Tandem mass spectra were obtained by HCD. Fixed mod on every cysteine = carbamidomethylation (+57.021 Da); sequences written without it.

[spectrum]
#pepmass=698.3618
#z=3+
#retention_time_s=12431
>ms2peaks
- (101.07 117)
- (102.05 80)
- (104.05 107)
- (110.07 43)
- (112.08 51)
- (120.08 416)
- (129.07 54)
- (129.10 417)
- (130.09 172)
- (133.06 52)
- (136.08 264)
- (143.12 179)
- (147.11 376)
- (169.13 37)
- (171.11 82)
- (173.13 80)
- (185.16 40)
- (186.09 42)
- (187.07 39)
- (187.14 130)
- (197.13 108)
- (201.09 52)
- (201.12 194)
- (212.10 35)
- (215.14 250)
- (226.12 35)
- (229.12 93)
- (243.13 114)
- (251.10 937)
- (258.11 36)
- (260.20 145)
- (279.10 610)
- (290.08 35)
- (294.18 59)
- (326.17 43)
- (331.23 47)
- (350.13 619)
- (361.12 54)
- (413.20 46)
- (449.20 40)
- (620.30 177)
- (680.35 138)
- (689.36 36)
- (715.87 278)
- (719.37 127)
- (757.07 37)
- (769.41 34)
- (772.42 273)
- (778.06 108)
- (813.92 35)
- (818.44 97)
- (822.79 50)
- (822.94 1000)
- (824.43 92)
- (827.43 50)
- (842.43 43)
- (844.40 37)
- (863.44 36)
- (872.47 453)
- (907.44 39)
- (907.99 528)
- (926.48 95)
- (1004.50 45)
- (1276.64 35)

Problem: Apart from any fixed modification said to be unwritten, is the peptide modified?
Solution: Negative.

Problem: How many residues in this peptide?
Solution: Its length is 19 residues.

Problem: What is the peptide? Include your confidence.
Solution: DYAVTLARQAGEVVCEAIK
Assignment confidence: firm

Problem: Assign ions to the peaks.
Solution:
- 147.11: y1
- 260.20: y2
- 331.23: y3
- 620.30: y5
- 719.37: y6
- 818.44: y7
- 1004.50: y9
- 680.35: y12 2+
- 715.87: y13 2+
- 772.42: y14 2+
- 822.94: y15 2+
- 872.47: y16 2+
- 907.99: y17 2+
- 279.10: b2
- 350.13: b3
- 449.20: b4
- 129.10: y1-H2O
- 130.09: y1-NH3
- 251.10: a2
- 129.07: AG internal
- 143.12: AV-CO internal
- 171.11: AV internal
- 173.13: VT-CO internal
- 187.07: GE internal
- 187.14: TL-CO internal
- 197.13: TL-H2O internal
- 201.09: EA internal
- 201.12: VT internal
- 215.14: TL internal
- 229.12: EV internal
- 258.11: AGE internal
- 290.08: CE internal
- 361.12: CEA internal
- 101.07: immonium Q
- 102.05: immonium E
- 136.08: immonium Y

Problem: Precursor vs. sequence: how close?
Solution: Calc. m/z 698.3614, error +0.6 ppm.

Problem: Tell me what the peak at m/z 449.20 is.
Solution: m/z 449.20 corresponds to b4, i.e. the first 4 residues (DYAV), charge 1+.

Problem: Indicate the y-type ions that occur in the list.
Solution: y1, y2, y3, y5, y6, y7, y9, y12, y13, y14, y15, y16 and y17.